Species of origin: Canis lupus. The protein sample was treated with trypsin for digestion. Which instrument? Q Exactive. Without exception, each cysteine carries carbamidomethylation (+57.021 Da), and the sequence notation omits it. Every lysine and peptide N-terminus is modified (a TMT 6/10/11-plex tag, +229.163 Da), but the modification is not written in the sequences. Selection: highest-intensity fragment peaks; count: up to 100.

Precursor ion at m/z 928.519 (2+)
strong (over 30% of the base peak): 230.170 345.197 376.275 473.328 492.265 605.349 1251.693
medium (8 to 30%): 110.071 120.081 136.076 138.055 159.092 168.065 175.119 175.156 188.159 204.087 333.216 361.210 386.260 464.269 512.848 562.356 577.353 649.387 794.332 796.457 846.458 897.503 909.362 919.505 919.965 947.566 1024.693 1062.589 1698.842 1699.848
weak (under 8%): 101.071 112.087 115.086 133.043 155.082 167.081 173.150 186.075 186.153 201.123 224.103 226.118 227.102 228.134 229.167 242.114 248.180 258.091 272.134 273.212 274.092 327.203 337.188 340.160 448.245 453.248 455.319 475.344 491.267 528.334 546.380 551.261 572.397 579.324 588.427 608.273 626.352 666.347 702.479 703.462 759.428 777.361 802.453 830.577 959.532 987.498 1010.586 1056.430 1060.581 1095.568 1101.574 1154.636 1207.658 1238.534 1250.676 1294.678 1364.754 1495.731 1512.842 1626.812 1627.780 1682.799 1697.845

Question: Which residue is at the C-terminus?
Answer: Lysine, symbol K.

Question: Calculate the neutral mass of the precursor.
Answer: 1855.023 Da; that is (m/z − 1.00728) times 2.

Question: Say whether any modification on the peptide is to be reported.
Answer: No, there is none to report.

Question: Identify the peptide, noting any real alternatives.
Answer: DFLPGSITFSWK
Conf.: 99%

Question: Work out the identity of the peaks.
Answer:
120.081  imm. F
155.082  internal PG
159.092  imm. W
201.123  internal SI
224.103  internal PGS-H2O
230.170  intact tag
242.114  internal PGS
345.197  b1
376.275  y1
464.269  a2
492.265  b2
562.356  y2
577.353  a3
605.349  b3
626.352  y9(2+)
649.387  y3
759.428  b5
796.457  y4
846.458  b6
897.503  y5
919.505  prec-H2O(2+)
959.532  b7
1010.586  y6
1060.581  b8
1154.636  y8
1207.658  b9
1251.693  y9
1294.678  b10
1364.754  y10
Likely interfering peptide: MSCADDFLSVVLNR (2+, m/z 928.47): y1 175.119, b2 448.245, b3 608.273, b5 794.332, b6 909.362, y8 947.566, b7 1056.430, y9 1062.589